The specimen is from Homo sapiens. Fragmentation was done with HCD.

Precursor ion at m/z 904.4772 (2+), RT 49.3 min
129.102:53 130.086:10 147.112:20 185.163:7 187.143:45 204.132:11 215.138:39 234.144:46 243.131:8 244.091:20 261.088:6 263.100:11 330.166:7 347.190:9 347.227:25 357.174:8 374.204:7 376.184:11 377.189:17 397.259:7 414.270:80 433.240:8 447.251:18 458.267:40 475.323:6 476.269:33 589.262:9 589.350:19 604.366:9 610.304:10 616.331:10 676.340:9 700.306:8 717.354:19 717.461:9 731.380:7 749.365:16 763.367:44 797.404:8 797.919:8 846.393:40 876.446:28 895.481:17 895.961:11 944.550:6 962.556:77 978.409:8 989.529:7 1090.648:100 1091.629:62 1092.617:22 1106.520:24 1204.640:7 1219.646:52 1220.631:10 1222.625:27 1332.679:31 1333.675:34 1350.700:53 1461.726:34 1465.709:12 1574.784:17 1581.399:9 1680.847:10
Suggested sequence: KTLDQMEPYLIELSK [0.99]
PTMs: none | Backbone bonds with an ion: 11 of 14 | From protein: Diphthine--ammonia ligase (DPH6, Q7L8W6) | Position in protein: 178-192 | Neutral mass: 1806.940 Da
Identified fragments: y8+ (962.556); y1-H2O+ (129.102); y11+ (1350.700); y2+ (234.144); int(TL-CO) (187.143); b4+ (458.267); b7+ (846.393); int(TL) (215.138); y11-NH3+ (1333.675); b12+ (1461.726); y4+ (476.269); b11+ (1332.679); y10+ (1222.625); y3+ (347.227); b9+ (1106.520); y1+ (147.112); int(DQ) (244.091); b6+ (717.354); y5+ (589.350); b13+ (1574.784); parent-H2O++ (895.481); y12+ (1465.709); parent-NH3++ (895.961); y1-NH3+ (130.086); int(PYLIE) (616.331); b10++ (610.304); int(IE) (243.131); int(LDQ) (357.174); y10-H2O+ (1204.640); int(TLD) (330.166); b12++ (731.380); int(PYL) (374.204); int(ME) (261.088); y8-H2O+ (944.550)